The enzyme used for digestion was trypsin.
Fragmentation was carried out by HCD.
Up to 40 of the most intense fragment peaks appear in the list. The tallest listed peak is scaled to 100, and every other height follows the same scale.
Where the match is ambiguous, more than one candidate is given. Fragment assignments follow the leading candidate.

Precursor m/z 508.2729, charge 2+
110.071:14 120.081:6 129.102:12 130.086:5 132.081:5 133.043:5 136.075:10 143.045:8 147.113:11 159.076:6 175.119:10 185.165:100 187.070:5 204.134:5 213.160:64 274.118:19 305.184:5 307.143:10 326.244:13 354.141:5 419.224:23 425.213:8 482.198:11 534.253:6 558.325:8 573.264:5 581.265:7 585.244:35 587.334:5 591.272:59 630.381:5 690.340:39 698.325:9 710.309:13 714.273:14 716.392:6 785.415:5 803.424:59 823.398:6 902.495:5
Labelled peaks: 129.10 (y1-H2O), 130.09 (y1-NH3), 147.11 (y1), 159.08 (a2), 187.07 (b2), 558.33 (y5), 716.39 (y7)
What it could be:
- DALGTPLSNK 0.75
Neutral mass: 1014.531 Da